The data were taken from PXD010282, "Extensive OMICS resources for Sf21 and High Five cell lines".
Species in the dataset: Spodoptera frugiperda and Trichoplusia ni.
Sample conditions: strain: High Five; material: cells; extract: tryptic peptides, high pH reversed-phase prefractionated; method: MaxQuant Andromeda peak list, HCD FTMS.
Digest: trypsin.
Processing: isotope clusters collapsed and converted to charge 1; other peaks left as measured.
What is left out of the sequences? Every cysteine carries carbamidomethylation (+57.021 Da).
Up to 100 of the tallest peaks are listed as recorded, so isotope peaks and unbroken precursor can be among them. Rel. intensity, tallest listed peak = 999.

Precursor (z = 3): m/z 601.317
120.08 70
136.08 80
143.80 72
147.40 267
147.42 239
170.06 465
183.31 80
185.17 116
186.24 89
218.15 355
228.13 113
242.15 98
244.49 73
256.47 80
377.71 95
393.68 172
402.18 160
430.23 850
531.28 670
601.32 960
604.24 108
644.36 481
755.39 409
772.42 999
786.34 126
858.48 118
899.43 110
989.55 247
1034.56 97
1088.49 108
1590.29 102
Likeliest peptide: QSMEQLSLIQITPDAK [90%]
Modifications: none | Molecular formula: C77H132N20O27S | Monoisotopic mass: 1800.9292 Da | Bond coverage: 6 of 15 | Measured neutral mass: 1800.929 Da
Annotated peaks: 772.42 -> y7, 601.32 -> parent+++, 430.23 -> y4, 531.28 -> y5, 644.36 -> y6, 755.39 -> y7-NH3, 218.15 -> y2, 786.34 -> b7-H2O, 899.43 -> b8-H2O, 604.24 -> b5, 242.15 -> int(QL), 377.71 -> y7-H2O++